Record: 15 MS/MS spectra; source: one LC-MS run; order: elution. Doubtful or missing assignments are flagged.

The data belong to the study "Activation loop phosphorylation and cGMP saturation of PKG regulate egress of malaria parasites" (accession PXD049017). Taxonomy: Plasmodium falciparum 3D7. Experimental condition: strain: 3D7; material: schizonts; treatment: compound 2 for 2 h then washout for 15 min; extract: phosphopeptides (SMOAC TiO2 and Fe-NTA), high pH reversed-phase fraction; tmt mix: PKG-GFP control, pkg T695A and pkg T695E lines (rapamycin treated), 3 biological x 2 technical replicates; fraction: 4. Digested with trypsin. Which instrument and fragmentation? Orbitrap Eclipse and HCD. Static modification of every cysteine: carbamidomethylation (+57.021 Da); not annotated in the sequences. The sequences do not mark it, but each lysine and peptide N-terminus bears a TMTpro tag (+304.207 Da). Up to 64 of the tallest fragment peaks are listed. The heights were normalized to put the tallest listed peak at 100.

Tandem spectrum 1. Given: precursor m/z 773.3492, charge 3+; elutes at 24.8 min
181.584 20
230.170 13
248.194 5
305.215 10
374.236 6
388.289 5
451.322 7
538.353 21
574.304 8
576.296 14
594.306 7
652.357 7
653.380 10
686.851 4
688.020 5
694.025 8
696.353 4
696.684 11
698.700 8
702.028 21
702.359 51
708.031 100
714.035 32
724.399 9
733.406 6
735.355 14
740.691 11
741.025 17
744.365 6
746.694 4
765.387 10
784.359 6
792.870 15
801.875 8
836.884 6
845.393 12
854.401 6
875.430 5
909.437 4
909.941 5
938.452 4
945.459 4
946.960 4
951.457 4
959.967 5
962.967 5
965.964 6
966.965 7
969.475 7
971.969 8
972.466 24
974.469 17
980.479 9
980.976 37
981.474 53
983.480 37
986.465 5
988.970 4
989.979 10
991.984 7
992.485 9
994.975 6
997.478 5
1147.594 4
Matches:
1. S[Phospho]SDNERGPS[Phospho]RDDSK (low)
2. SS[Phospho]DNERGPS[Phospho]RDDSK (very low)
Ion assignments (top candidate): 305.215 cleaved tag; 451.322 y1; 538.353 y2; 574.304 y8-H3PO4++; 576.296 b3-H3PO4; 652.357 y9-H3PO4++; 653.380 y3; 740.691 p-H3PO4+++; 741.025 p-H3PO4+++ isotope; 784.359 b11-H3PO4++; 1147.594 y8-H3PO4

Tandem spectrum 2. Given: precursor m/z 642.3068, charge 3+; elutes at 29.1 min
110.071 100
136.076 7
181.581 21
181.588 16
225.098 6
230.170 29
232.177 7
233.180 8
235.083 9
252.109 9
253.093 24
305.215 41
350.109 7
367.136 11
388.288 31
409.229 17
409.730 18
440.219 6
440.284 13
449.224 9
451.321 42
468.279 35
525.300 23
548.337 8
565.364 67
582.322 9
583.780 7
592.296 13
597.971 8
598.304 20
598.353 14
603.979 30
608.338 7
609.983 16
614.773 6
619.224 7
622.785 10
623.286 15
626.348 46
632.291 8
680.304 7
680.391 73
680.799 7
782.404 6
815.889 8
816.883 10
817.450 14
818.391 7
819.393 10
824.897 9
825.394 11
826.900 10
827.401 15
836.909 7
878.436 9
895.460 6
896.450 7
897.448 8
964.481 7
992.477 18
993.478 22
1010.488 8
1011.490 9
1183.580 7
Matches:
1. YGTSS[Phospho]NNHDNK (moderate)
2. YGTS[Phospho]SNNHDNK (very low)
Source protein: Putative amino acid transporter AAT1 (AAT1, C6KTD0) | Position in protein: 5-15
Ion assignments (top candidate): 110.071 H immonium; 136.076 Y immonium; 225.098 internal HD-CO; 252.109 internal NH; 253.093 internal HD; 305.215 cleaved tag; 367.136 internal NHD; 409.229 y4++; 409.730 y4++ isotope; 440.284 a1; 451.321 y1; 468.279 b1; 525.300 b2; 548.337 y2-NH3; 565.364 y2; 598.353 a3; 608.338 b3-H2O; 626.348 b3; 680.391 y3; 782.404 b5-H3PO4; 817.450 y4; 896.450 b6-H3PO4; 897.448 b6-H3PO4 isotope; 1010.488 b7-H3PO4; 1011.490 b7-H3PO4 isotope

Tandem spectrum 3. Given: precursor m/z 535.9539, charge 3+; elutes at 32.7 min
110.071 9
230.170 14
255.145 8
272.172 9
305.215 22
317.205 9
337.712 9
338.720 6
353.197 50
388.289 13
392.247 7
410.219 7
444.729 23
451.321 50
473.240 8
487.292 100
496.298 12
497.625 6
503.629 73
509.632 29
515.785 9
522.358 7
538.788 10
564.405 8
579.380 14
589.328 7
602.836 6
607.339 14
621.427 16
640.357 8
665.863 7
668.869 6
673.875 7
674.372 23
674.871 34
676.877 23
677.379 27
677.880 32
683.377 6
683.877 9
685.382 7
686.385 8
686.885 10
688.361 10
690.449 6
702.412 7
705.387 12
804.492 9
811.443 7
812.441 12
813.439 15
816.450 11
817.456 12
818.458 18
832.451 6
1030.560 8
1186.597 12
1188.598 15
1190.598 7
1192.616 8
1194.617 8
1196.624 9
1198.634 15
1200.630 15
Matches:
1. STNAAT[Phospho]PGAK (high)
Intensity explained: 13% | Source protein: Knob-associated histidine-rich protein (PF3D7_0202000, Q9TY99) | Position in protein: 501-510 | Order taken from the database: T2-N3, A4-T6
Ion assignments: 305.215 cleaved tag; 338.720 y4++; 392.247 b1; 451.321 y1; 522.358 y2; 579.380 y3; 589.328 b3-H2O; 607.339 b3; 832.451 b6-H3PO4

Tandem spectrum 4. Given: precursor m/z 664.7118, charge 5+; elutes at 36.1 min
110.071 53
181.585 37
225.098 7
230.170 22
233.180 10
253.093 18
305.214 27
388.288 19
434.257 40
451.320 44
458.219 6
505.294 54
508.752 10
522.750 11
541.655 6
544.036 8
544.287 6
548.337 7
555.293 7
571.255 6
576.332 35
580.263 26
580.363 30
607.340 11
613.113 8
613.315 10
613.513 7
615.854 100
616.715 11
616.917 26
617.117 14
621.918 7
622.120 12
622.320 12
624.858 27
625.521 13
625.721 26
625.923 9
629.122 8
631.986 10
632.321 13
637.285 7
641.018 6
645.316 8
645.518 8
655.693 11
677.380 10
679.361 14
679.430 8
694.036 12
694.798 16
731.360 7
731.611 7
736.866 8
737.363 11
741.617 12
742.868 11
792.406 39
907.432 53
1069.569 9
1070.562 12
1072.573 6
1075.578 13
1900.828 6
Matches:
1. EAATDDHDNDS[Phospho]DRKTS[Phospho]NVEK (low)
2. EAATDDHDNDSDRKT[Phospho]S[Phospho]NVEK (very low)
3. EAATDDHDNDS[Phospho]DRKT[Phospho]SNVEK (very low)
Source protein: THUMP domain-containing protein (PF3D7_1249100, Q8I4U3) | Position in protein: 74-93
Ion assignments (top candidate): 110.071 H immonium; 305.214 cleaved tag; 434.257 b1; 451.320 y1; 505.294 b2; 522.750 b7++; 548.337 a3; 571.255 b8-H2O++; 576.332 b3; 580.263 b8++; 580.363 y2; 637.285 b9++; 677.380 b4; 679.430 y3; 694.798 b10++; 792.406 b5; 907.432 b6

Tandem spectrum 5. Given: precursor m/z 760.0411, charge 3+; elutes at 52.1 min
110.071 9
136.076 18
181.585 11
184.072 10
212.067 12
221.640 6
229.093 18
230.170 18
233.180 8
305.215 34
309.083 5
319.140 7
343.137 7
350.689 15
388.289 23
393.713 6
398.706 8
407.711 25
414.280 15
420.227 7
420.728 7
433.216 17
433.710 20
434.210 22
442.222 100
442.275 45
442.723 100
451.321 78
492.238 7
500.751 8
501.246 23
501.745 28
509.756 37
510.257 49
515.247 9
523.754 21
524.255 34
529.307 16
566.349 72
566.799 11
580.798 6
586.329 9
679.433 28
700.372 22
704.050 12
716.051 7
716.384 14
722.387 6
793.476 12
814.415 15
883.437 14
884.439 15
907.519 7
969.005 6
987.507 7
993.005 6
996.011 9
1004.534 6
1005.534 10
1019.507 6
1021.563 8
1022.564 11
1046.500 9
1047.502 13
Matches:
1. HSGNNS[Phospho]YINNNLDK (very high)
Intensity explained: 60% | Source protein: Major facilitator superfamily-related transporter, putative (PF3D7_0614300, C6KSY4) | Position in protein: 525-538 | Order taken from the database: S6-I8
Ion assignments: 110.071 H immonium; 136.076 Y immonium; 221.640 b1++; 229.093 internal NN; 305.215 cleaved tag; 343.137 internal NNN; 350.689 b4++; 398.706 b5-H2O++; 407.711 b5++; 414.280 a1; 442.222 b6-H3PO4++; 442.275 b1; 442.723 b6-H3PO4++ isotope; 451.321 y1; 523.754 b7-H3PO4++; 529.307 b2; 566.349 y2; 586.329 b3; 679.433 y3; 700.372 b4; 793.476 y4; 814.415 b5; 883.437 b6-H3PO4; 884.439 b6-H3PO4 isotope; 907.519 y5; 1004.534 y6-NH3; 1021.563 y6; 1046.500 b7-H3PO4

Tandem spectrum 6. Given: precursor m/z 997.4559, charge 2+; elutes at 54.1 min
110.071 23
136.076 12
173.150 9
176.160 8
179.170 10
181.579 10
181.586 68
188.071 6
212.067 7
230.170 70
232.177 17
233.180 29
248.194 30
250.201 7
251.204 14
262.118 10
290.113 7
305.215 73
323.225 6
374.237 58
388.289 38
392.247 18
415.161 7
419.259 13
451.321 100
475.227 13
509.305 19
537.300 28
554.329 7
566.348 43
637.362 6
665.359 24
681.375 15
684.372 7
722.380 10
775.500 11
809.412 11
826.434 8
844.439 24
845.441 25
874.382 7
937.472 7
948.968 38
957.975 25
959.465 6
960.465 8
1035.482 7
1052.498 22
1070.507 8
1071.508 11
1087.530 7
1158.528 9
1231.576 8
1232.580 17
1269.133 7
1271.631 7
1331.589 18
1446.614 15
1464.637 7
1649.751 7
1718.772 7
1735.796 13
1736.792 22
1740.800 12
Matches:
1. S[Phospho]YQGSQDYDDK (very high)
Intensity explained: 36% | Source protein: Glideosome-associated protein 40, putative (PF3D7_0515700, Q8I3V1) | Position in protein: 378-388 | Order taken from the database: S1-Q3, G4-S5
Ion assignments: 136.076 Y immonium; 305.215 cleaved tag; 451.321 y1; 537.300 b2-H3PO4; 566.348 y2; 665.359 b3-H3PO4; 681.375 y3; 722.380 b4-H3PO4; 809.412 b5-H3PO4; 826.434 y4-H2O; 844.439 y4; 845.441 y4 isotope; 937.472 b6-H3PO4; 959.465 y5; 1052.498 b7-H3PO4; 1070.507 y6-NH3; 1087.530 y6; 1231.576 y8

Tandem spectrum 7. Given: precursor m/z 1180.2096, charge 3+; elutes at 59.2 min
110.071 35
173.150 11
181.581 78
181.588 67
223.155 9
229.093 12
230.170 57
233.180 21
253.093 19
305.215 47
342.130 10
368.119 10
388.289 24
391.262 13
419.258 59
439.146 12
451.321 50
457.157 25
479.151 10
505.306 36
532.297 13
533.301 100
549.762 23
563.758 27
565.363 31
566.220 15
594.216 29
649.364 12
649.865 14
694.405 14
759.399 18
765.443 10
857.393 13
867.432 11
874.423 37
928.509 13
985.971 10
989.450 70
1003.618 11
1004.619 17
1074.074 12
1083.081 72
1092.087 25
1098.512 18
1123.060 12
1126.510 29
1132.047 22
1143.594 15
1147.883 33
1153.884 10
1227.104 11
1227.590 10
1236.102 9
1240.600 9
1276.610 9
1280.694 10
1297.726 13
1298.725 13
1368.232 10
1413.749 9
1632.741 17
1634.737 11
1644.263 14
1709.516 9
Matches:
1. NNPEDDHIT[Phospho]NNNYSNDVNRYAENK (low)
2. NNPEDDHITNNNYS[Phospho]NDVNRYAENK (low)
3. NNPEDDHITNNNY[Phospho]SNDVNRYAENK (very low)
Source protein: Uncharacterized protein (PF3D7_1312800, Q8IEJ4) | Position in protein: 2059-2082
Ion assignments (top candidate): 110.071 H immonium; 305.215 cleaved tag; 342.130 internal PED; 368.119 internal DDH; 391.262 a1; 419.258 b1; 451.321 y1; 457.157 internal PEDD; 505.306 a2; 533.301 b2; 563.758 b7++; 565.363 y2; 594.216 internal PEDDH; 649.364 y8++; 649.865 y8++ isotope; 694.405 y3; 759.399 b4; 765.443 y4; 857.393 b5-NH3; 874.423 b5; 928.509 y5; 989.450 b6; 1098.512 a7; 1126.510 b7; 1280.694 y8-NH3; 1297.726 y8; 1298.725 y8 isotope

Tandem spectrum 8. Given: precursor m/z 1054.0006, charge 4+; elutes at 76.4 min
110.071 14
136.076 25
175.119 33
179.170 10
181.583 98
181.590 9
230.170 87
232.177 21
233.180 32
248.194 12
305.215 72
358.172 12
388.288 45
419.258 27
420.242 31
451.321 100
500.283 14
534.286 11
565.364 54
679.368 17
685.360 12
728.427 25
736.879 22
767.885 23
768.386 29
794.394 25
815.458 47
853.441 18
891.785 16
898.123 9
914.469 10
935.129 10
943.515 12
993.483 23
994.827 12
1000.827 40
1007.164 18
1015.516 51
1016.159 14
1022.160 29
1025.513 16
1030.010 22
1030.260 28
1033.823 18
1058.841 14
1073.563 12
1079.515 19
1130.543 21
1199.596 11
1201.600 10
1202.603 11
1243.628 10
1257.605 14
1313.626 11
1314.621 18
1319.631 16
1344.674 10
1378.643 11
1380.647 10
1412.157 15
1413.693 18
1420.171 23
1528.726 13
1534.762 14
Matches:
1. NTMNQRLEQDELKYS[Phospho]DDENEEQSYNK (low)
2. NTMNQRLEQDELKY[Phospho]SDDENEEQSYNK (very low)
3. NTMNQRLEQDEIKY[Phospho]SDDENEEQSYNK (very low)
Ion assignments (top candidate): 136.076 Y immonium; 305.215 cleaved tag; 419.258 b1; 451.321 y1; 565.364 y2; 728.427 y3; 767.885 b10++; 768.386 b10++ isotope; 815.458 y4; 943.515 y5; 1201.600 y7; 1202.603 y7 isotope; 1534.762 b10

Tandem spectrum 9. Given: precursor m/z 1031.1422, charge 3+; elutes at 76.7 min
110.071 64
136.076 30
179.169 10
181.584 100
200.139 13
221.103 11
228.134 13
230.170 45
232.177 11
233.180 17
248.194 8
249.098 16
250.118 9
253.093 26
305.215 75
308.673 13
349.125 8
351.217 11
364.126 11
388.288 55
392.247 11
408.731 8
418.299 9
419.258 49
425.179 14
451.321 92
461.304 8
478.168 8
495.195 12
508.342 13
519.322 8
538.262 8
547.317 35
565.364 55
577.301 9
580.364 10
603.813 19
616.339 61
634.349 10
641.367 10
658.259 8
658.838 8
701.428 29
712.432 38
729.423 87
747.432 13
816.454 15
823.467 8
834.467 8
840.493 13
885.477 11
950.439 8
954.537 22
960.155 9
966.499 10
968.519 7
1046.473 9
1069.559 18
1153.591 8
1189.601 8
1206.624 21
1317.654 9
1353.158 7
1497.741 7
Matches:
1. NQSISS[Phospho]T[Phospho]ANLNYQHDNQFNK (low)
2. NQSIS[Phospho]S[Phospho]TANLNYQHDNQFNK (very low)
3. NQSIS[Phospho]ST[Phospho]ANLNYQHDNQFNK (very low)
Source protein: Protein transport protein SEC31 (PF3D7_0214100, O96221) | Position in protein: 1241-1260
Ion assignments (top candidate): 110.071 H immonium; 136.076 Y immonium; 200.139 internal NL-CO; 228.134 internal NL; 253.093 internal HD; 305.215 cleaved tag; 419.258 b1; 451.321 y1; 495.195 internal QHDN; 519.322 a2; 547.317 b2; 565.364 y2; 603.813 y7++; 616.339 b3-H2O; 634.349 b3; 658.838 y8-H2O++; 712.432 y3; 729.423 b4-H2O; 747.432 b4; 816.454 b5-H2O; 823.467 y4-NH3; 834.467 b5; 840.493 y4; 954.537 y5; 1069.559 y6; 1189.601 y7-NH3; 1206.624 y7; 1317.654 y8-NH3; 1497.741 y9

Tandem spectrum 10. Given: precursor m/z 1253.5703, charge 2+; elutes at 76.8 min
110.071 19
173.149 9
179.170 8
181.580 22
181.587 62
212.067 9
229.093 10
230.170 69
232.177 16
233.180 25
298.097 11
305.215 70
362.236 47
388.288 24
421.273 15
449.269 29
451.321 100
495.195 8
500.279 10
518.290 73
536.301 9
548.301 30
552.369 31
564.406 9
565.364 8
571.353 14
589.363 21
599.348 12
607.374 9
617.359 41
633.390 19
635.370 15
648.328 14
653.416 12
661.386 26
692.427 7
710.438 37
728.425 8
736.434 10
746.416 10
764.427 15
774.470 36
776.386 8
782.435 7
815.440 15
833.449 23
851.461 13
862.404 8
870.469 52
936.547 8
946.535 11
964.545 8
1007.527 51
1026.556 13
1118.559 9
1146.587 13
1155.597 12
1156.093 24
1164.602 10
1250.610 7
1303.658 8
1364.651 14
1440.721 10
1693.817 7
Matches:
1. GSS[Phospho]VFS[Phospho]INNEHCGTTK (very high)
Intensity explained: 50% | Source protein: Uncharacterized protein (PF3D7_0508900, Q8I414) | Position in protein: 463-478 | Order taken from the database: S3-F5, S6-I7, N9-E10
Ion assignments: 110.071 H immonium; 229.093 internal NN; 298.097 internal HC; 305.215 cleaved tag; 362.236 b1; 421.273 a2; 449.269 b2; 451.321 y1; 495.195 internal NNEH; 518.290 b3-H3PO4; 552.369 y2; 617.359 b4-H3PO4; 653.416 y3; 692.427 y4-H2O; 710.438 y4; 764.427 b5-H3PO4; 862.404 b5; 870.469 y5; 1007.527 y6; 1118.559 y7-H2O; 1250.610 y8; 1364.651 y9; 1693.817 y12-H3PO4

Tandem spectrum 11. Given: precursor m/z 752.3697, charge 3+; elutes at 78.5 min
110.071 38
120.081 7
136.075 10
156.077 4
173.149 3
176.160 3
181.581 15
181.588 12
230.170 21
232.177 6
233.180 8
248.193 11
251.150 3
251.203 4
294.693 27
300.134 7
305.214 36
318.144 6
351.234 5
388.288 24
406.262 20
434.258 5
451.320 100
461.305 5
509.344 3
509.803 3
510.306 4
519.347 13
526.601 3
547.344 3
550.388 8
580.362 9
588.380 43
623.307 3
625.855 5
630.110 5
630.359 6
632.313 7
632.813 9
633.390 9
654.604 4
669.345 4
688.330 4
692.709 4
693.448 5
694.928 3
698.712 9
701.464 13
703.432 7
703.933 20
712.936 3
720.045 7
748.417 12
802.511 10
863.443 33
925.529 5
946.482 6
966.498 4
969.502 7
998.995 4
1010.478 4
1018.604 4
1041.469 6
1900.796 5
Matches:
1. TLNDDM[Oxidation]ES[Phospho]FTLHK (very high)
Intensity explained: 56% | Source protein: Rab GTPase activator, putative (PF3D7_1467900, Q8IKF8) | Position in protein: 506-518 | Order taken from the database: E7-F9
Ion assignments: 110.071 H immonium; 120.081 F immonium; 251.150 internal LH; 294.693 y2++; 305.214 cleaved tag; 351.234 y3++; 406.262 b1; 451.320 y1; 509.803 y6-H3PO4++; 510.306 y6-H3PO4++ isotope; 519.347 b2; 588.380 y2; 633.390 b3; 701.464 y3; 748.417 b4; 802.511 y4; 863.443 b5; 946.482 b6-CH4SO; 1010.478 b6; 1018.604 y6-H3PO4

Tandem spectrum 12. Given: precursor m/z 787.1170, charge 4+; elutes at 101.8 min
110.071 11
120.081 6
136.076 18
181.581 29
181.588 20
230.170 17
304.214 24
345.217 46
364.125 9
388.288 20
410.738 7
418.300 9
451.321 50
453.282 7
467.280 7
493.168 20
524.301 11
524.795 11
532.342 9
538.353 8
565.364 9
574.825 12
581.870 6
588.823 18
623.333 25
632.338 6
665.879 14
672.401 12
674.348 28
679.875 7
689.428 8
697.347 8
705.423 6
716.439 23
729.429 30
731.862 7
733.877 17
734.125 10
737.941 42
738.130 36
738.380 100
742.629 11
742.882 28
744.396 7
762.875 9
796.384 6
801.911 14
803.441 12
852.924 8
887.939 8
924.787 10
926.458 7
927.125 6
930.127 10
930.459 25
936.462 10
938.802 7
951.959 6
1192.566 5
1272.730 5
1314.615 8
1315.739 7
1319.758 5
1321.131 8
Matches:
1. RLDMLNES[Phospho]LEDTES[Phospho]YYDRK (moderate)
2. RLDMLNES[Phospho]LEDT[Phospho]ESYYDRK (very low)
Source protein: Regulator of nonsense transcripts 1, putative (PF3D7_1005500, A0A143ZY29) | Position in protein: 88-106
Ion assignments (top candidate): 136.076 Y immonium; 304.214 y2++; 345.217 b3++; 410.738 b4++; 451.321 y1; 467.280 b5++; 524.301 b6++; 524.795 y5++; 588.823 b7++; 623.333 b8-H3PO4++; 672.401 b3-NH3; 674.348 y8-H3PO4++; 679.875 b9-H3PO4++; 689.428 b3; 705.423 y3-NH3; 731.862 y9-H3PO4++; 744.396 b10-H3PO4++; 796.384 y10-H3PO4++; 801.911 b11-H3PO4++; 803.441 b4-NH3; 852.924 y11-H3PO4++

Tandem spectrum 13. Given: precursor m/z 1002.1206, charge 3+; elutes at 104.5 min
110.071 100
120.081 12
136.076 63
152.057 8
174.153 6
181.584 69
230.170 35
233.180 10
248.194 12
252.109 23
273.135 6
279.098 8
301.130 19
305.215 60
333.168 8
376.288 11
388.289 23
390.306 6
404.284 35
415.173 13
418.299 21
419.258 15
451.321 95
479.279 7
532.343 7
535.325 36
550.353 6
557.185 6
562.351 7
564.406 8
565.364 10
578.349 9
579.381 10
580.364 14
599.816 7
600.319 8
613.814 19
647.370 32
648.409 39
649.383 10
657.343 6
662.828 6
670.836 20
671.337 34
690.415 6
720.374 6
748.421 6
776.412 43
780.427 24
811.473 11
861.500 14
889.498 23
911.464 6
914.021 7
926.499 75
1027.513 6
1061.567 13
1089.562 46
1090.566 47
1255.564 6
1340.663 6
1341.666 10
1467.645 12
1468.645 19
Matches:
1. VMIYDYHNVPDDDNMMS[Phospho]EK (very high)
Intensity explained: 64% | Source protein: Myosin E, putative (PF3D7_0613900, C6KSY1) | Position in protein: 1638-1656 | Order taken from the database: P10-S17
Ion assignments: 110.071 H immonium; 136.076 Y immonium; 252.109 internal HN; 273.135 internal YH-CO; 279.098 internal YD; 301.130 internal YH; 305.215 cleaved tag; 376.288 a1; 404.284 b1; 415.173 internal YHN; 451.321 y1; 535.325 b2; 557.185 internal PDDDN; 562.351 y2-H2O; 580.364 y2; 613.814 b7++; 648.409 b3; 649.383 y3-H3PO4; 670.836 b8++; 720.374 b9++; 780.427 y4-H3PO4; 811.473 b4; 911.464 y5-H3PO4; 926.499 b5; 1061.567 a6; 1089.562 b6; 1090.566 b6 isotope; 1255.564 y8-H3PO4; 1340.663 b8; 1467.645 y10-H3PO4; 1468.645 y10-H3PO4 isotope

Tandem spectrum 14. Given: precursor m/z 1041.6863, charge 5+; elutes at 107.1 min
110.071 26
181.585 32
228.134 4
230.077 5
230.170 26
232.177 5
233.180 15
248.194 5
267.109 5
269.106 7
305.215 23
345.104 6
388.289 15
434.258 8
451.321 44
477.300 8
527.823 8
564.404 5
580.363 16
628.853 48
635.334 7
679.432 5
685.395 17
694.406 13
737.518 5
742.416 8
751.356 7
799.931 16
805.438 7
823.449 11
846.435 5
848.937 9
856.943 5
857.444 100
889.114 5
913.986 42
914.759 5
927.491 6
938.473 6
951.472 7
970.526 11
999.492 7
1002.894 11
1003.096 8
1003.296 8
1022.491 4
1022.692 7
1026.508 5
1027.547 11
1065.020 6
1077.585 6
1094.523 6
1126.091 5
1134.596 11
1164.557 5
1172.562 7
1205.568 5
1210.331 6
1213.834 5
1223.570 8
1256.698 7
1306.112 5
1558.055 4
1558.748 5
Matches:
1. KSETSDINDDLINVDMHEFS[Phospho]NNEKDESS[Phospho]DENEK (low)
2. KSETSDINDDLINVDMHEFS[Phospho]NNEKDES[Phospho]SDENEK (low)
Source protein: GPCR-like receptor SR25 (PF3D7_0713400, Q8IBW3) | Position in protein: 81-113
Ion assignments (top candidate): 110.071 H immonium; 228.134 internal IN; 230.077 internal ND; 267.109 internal HE; 269.106 internal MH; 305.215 cleaved tag; 345.104 internal NDD; 451.321 y1; 477.300 b3++; 527.823 b4++; 580.363 y2; 628.853 b6++; 685.395 b7++; 694.406 y3; 737.518 b1; 742.416 b8++; 799.931 b9++; 805.438 y4-H2O; 823.449 y4; 848.937 b10-NH3++; 857.444 b10++; 889.114 b18+++; 913.986 b11++; 938.473 y5; 970.526 b12++; 1027.547 b13++; 1094.523 y7-H3PO4; 1126.091 b15-NH3++; 1134.596 b15++; 1223.570 y8-H3PO4; 1256.698 b6

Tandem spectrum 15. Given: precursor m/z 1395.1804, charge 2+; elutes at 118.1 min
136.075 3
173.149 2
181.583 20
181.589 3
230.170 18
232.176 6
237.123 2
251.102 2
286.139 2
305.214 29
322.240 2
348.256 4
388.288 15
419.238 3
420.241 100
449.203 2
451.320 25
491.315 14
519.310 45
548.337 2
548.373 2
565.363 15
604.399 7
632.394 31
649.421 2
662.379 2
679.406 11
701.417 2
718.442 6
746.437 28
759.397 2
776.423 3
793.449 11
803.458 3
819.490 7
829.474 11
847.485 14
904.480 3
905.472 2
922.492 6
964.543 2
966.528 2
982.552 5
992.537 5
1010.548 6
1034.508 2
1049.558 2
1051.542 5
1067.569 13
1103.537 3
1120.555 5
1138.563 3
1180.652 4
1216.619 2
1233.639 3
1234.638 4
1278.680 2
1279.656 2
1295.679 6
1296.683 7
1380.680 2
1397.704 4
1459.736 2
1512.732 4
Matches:
1. DVLNTYGIDYLS[Phospho]EENNNK (moderate)
2. DVLNTYGIDY[Phospho]LSEENNNK (very low)
Source protein: Uncharacterized protein (PF3D7_1227600, Q8I5E2) | Position in protein: 618-635
Ion assignments (top candidate): 136.075 Y immonium; 286.139 internal GID; 305.214 cleaved tag; 420.241 b1; 449.203 internal YGID; 451.320 y1; 491.315 a2; 519.310 b2; 548.337 y2-NH3; 565.363 y2; 604.399 a3; 632.394 b3; 662.379 y3-NH3; 679.406 y3; 718.442 a4; 746.437 b4; 776.423 y4-NH3; 793.449 y4; 819.490 a5; 829.474 b5-H2O; 847.485 b5; 904.480 y5-H2O; 905.472 y5-NH3; 922.492 y5; 982.552 a6; 992.537 b6-H2O; 1010.548 b6; 1034.508 y6-NH3; 1049.558 b7-H2O; 1051.542 y6; 1067.569 b7; 1120.555 y7-H3PO4; 1180.652 b8; 1233.639 y8-H3PO4; 1234.638 y8-H3PO4 isotope; 1295.679 b9; 1296.683 b9 isotope